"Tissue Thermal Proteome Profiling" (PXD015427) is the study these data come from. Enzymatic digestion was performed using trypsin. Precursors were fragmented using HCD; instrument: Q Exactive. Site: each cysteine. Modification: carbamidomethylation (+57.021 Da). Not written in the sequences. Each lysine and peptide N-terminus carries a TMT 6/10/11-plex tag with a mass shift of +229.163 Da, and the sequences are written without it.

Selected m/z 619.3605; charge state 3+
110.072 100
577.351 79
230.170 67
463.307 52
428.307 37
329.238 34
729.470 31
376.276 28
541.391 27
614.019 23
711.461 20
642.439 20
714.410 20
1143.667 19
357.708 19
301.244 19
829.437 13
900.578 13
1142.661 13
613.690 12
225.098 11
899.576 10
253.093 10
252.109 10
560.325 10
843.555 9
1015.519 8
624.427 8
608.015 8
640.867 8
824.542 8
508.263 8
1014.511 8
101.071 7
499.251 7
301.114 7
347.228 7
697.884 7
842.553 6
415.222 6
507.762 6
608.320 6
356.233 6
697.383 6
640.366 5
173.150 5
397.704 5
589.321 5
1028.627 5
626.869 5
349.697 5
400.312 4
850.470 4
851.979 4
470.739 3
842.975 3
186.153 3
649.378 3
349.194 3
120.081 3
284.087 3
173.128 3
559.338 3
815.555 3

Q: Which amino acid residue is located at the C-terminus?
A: K = lysine.

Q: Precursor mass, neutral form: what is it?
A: (m/z − 1.00728) × 3 = 1855.060 Da.

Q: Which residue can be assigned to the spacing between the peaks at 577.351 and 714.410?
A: The gap amounts to 137.059; the matching residue is histidine (H) at residue mass 137.059.

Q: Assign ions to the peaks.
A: 376.276 [y1]; 463.307 [y2]; 577.351 [y3]; 714.410 [y4]; 357.708 [y4^2]; 829.437 [y5]; 415.222 [y5^2]; 1014.511 [y7]; 507.762 [y7^2]; 329.238 [b1]; 428.307 [b2]; 541.391 [b3]; 642.439 [b4]; 729.470 [b5]; 842.553 [b6]; 899.576 [b7]; 1142.661 [b9]; 640.366 [b10^2]; 697.383 [b11^2]; 559.338 [y3-H2O]; 560.325 [y3-NH3]; 349.194 [y4-NH3^2]; 470.739 [y6-NH3^2]; 499.251 [y7-NH3^2]; 624.427 [b4-H2O]; 711.461 [b5-H2O]; 824.542 [b6-H2O]; 301.244 [a1]; 400.312 [a2]; 225.098 [internal DH-CO]; 252.109 [internal HN]; 253.093 [internal DH]; 301.114 [internal GQD]; 101.071 [imm. Q]; 110.072 [imm. H]; 230.170 [cleaved tag]; 508.263 [y7^2 iso1]; 640.867 [b10^2 iso1]; 697.884 [b11^2 iso1]; 1015.519 [y7 iso1]

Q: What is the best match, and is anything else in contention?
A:
1. VVLTSLGQDHNSK: 99%

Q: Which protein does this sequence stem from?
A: Meiosis regulator for oocyte development (Mios, D3Z9C0), residues 87 to 99 (other genes whose proteins hold it: 1).